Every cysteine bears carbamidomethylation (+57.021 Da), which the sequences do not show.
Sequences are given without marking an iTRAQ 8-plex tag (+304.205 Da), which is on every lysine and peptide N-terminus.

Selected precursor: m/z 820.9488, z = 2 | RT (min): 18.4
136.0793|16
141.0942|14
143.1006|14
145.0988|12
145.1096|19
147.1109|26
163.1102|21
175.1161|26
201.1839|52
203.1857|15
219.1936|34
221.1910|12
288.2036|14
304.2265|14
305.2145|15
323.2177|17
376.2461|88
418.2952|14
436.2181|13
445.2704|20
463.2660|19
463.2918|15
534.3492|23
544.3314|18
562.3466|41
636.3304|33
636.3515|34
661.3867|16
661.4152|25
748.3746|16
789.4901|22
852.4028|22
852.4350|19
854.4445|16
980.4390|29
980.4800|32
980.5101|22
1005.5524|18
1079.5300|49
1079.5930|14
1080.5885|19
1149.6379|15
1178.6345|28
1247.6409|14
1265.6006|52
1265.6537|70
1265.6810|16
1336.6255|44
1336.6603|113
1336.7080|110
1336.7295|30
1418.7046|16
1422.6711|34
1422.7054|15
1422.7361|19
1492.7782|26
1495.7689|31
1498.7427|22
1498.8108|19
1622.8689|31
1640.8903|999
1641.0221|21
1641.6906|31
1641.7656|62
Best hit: ASVVQSEGSFGIR - 0.99
PTMs: only the fixed ones
Chemical formula: C64[13C]7H117N20[15N]O23
Mass error: -0.4 ppm
Explained intensity: 61%
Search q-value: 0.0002
Order not fixed by the main ion series: S6-E7, G8-G11
Ions assigned: y1 175.1161, y2 288.2036, intact tag 305.2145, b1 376.2461, b2-18 445.2704, a3 534.3492, b3-18 544.3314, b3 562.3466, y6 636.3515, b4 661.4152, y7-17 748.3746, b5 789.4901, y8 852.4350, y9 980.4800, b7 1005.5524, y10 1079.5300, y11 1178.6345, y12-18 1247.6409, y12 1265.6537, b11-17 1336.6603, prec 1640.8903

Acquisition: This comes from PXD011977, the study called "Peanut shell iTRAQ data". Sample: Arachis hypogaea. Conditions of this sample: run type: fraction series; material: shell; extract: high-pH reversed-phase peptide fraction; itraq channels: mixed treatment conditions. Digestion was done with trypsin. Data were collected on TripleTOF 5600.